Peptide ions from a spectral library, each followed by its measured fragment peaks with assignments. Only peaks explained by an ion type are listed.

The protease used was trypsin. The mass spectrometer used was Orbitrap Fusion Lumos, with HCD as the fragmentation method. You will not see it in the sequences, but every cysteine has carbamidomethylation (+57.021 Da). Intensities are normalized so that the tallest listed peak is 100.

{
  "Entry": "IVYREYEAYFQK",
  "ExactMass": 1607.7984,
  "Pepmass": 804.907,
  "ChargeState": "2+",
  "msms": {"120.081": [19, "imm(F)"], "129.103": [14, "y1-H2O"], "130.087": [9, "y1-NH3"], "136.076": [16, "imm(Y)"], "147.113": [23, "y1"], "185.164": [6, "a2"], "213.159": [4, "b2"], "257.162": [17, "y2-H2O"], "258.146": [25, "y2-NH3"], "275.172": [24, "y2"], "276.135": [14, "internal-FQ"], "405.213": [3, "y3-NH3"], "422.241": [29, "y3"], "512.760": [5, "b8²⁺"], "585.306": [9, "y4"], "594.295": [6, "b9²⁺"], "656.344": [11, "y5"], "661.361": [4, "b5"], "690.323": [3, "y10-NH3²⁺"], "698.826": [3, "y10²⁺"], "748.363": [3, "y11²⁺"], "795.901": [6, "prec-H2O²⁺"], "796.398": [41, "prec-NH3²⁺"], "824.425": [6, "b6"], "953.477": [26, "b7"], "996.525": [4, "a8"], "1024.514": [65, "b8"], "1077.496": [4, "y8"], "1159.577": [15, "a9"], "1187.577": [100, "b9"], "1306.650": [24, "a10"], "1334.646": [77, "b10"], "1379.621": [5, "y10-NH3"], "1396.663": [5, "y10"], "1434.717": [9, "a11"], "1462.703": [44, "b11"]}
}
How sure: confident, 99%

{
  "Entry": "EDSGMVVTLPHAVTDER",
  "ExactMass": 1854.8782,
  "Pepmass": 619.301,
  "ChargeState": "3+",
  "msms": {"110.071": [11, "imm(H)"], "175.119": [14, "y1"], "217.082": [13, "a2"], "227.066": [16, "b2-H2O"], "245.075": [15, "b2"], "304.163": [68, "y2"], "371.120": [55, "b4-H2O"], "414.202": [27, "y7²⁺"], "462.731": [90, "y8²⁺"], "502.162": [30, "b5-H2O"], "569.797": [32, "y10²⁺"], "668.866": [42, "y12²⁺"], "690.347": [15, "y6"], "797.398": [15, "y15-H2O²⁺"], "827.414": [21, "y7"], "924.462": [100, "y8"]}
}
How sure: confident, 99%

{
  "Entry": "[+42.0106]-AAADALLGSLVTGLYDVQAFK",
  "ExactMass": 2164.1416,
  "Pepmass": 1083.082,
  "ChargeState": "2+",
  "msms": {"147.113": [4, "y1"], "185.092": [5, "b2"], "256.129": [8, "b3"], "258.108": [9, "internal-AAD"], "294.182": [6, "y2"], "329.147": [3, "internal-AADA"], "365.219": [12, "y3"], "371.156": [22, "b4"], "442.195": [100, "b5"], "476.255": [6, "y4-NH3"], "493.279": [20, "y4"], "555.279": [77, "b6"], "592.347": [10, "y5"], "668.362": [46, "b7"], "707.384": [13, "y6"], "725.384": [27, "b8"], "794.406": [9, "b9-H2O"], "812.420": [9, "b9"], "870.442": [21, "y7"], "907.488": [21, "b10-H2O"], "983.527": [9, "y8"], "1024.573": [12, "b11"], "1040.545": [42, "y9"], "1141.592": [50, "y10"], "1240.665": [39, "y11"], "1353.730": [12, "y12"], "1440.781": [18, "y13"], "1479.796": [5, "y14-H2O"], "1497.800": [44, "y14"], "1592.882": [4, "y15-H2O"], "1610.895": [15, "y15"], "1723.948": [4, "y16"]}
}
How sure: confident, 99%

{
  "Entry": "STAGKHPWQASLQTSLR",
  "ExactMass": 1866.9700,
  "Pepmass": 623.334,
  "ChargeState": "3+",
  "msms": {"161.093": [27, "a2"], "171.077": [17, "b2-H2O"], "189.088": [29, "b2"], "242.114": [14, "b3-H2O"], "433.223": [12, "b8²⁺"], "476.284": [29, "y4"], "497.250": [11, "b9²⁺"], "532.769": [10, "b10²⁺"], "564.293": [43, "b6-H2O"], "594.322": [11, "y16³⁺"], "604.347": [37, "y5"], "617.336": [14, "prec-H2O³⁺"], "617.661": [24, "prec-NH3³⁺"], "643.848": [24, "y11²⁺"], "717.431": [26, "y6"], "804.460": [47, "y7"], "804.936": [32, "y14²⁺"], "805.439": [53, "y14²⁺+i"], "831.947": [10, "y15-NH3²⁺"], "840.456": [100, "y15²⁺"], "875.491": [86, "y8"], "1003.556": [46, "y9"], "1286.699": [32, "y11"]}
}
How sure: confident, 99%